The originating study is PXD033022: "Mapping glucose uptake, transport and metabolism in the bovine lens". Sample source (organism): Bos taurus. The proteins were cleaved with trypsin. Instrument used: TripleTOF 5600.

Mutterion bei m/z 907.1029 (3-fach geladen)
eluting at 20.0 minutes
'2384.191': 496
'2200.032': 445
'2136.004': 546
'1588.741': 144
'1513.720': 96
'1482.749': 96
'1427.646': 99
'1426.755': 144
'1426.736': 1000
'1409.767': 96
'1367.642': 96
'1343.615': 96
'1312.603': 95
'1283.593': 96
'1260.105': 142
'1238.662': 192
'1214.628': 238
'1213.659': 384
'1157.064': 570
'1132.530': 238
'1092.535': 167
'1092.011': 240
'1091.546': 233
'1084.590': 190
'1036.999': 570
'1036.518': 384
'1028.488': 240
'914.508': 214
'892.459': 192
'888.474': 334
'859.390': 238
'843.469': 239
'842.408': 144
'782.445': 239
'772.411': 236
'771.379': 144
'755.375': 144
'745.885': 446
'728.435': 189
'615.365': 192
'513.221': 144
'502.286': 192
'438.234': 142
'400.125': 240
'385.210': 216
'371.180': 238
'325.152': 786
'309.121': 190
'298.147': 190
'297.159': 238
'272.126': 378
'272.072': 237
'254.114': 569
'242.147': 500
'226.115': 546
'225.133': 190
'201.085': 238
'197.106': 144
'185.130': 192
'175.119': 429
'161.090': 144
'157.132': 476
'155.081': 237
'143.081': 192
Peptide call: EAAALQC(+57.02)QLEDGREM(+15.99)IC(+57.02)LLQAQR (0.90)
Calculated mass: 2718.2888 Da
Backbone bonds with an ion: 9 of 22
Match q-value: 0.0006
Protein match: Filensin (BFSP1, Q06002)
Taxon: Bos taurus
Neutral mass: 2718.287 Da
Annotated peaks: 175.119 (y(1)), 615.365 (y(5)), 728.435 (y(6)), 888.474 (y(7)), 745.885 (y(12)++), 2136.004 (y(17)), 1132.530 (y(18)++), 1260.105 (y(21)++), 201.085 (b(2)), 272.126 (b(3)), 1084.590 (y(9)-CH4SO), 1426.755 (y(12)-CH4SO), 1588.741 (y(13)-NH3), 859.390 (y(14)-NH3++), 2384.191 (y(20)-CH4SO), 254.114 (b(3)-H2O), 325.152 (b(4)-H2O), 438.234 (b(5)-H2O), 2200.032 (b(19)-H2O)